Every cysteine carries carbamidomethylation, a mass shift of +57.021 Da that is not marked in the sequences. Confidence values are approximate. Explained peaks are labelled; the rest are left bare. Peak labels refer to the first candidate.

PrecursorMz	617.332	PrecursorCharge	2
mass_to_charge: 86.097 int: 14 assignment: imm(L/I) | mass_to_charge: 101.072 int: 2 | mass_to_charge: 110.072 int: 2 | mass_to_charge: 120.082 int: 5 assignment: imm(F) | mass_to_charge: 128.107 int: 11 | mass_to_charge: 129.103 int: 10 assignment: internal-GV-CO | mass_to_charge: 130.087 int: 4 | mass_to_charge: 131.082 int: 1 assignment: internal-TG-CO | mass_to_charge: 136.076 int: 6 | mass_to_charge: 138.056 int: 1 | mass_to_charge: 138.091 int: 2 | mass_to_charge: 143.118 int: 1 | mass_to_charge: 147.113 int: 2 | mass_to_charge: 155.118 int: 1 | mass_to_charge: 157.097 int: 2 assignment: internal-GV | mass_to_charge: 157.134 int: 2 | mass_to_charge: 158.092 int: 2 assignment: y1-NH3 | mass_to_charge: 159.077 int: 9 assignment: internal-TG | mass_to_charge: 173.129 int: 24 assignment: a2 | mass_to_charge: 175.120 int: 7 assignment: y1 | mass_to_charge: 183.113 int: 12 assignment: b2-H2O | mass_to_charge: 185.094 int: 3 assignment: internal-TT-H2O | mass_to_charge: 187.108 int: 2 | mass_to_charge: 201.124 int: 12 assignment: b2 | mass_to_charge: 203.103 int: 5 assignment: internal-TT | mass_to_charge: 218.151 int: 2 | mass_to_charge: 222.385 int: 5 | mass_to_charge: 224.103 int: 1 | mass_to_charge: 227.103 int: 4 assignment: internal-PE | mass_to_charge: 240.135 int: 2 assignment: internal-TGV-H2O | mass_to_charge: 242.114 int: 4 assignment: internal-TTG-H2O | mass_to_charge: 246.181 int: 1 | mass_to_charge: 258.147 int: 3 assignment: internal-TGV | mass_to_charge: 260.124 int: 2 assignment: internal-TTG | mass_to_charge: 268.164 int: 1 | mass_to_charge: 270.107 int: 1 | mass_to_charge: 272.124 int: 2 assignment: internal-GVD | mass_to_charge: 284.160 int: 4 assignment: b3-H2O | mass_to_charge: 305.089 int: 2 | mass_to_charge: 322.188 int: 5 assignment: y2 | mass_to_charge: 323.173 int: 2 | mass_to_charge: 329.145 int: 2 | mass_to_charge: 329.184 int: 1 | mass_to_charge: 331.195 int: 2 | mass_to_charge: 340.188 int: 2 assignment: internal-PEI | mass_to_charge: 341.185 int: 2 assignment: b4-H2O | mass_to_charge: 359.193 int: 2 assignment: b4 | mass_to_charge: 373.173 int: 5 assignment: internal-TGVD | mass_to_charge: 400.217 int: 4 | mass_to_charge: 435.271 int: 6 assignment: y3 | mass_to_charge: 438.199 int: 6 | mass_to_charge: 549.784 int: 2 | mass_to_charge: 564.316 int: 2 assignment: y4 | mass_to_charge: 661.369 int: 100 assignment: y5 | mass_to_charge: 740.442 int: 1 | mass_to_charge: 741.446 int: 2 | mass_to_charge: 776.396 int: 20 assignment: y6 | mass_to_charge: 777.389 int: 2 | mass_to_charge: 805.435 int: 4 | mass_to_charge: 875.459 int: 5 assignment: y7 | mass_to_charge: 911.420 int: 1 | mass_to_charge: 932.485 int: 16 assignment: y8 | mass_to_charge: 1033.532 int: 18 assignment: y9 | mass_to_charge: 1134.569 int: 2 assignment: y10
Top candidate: VTTGVDPEIFR
Confidence: 0.99
Mods: none | Explained intensity: 79% | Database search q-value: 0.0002 | Protein: Peroxisomal targeting signal receptor (SMACR_00490, A0A8S8ZX72) | Position in protein: 622-632 | Species: Sordaria macrospora | Neutral mass: 1232.649 Da

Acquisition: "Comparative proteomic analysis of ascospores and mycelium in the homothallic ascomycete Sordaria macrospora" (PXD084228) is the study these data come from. The sample originates from Sordaria macrospora. The sample: genotype: wild type; medium: SWG medium. Proteins were subjected to digestion with trypsin. The fragmentation method was HCD, and the measurements were made on Q Exactive HF.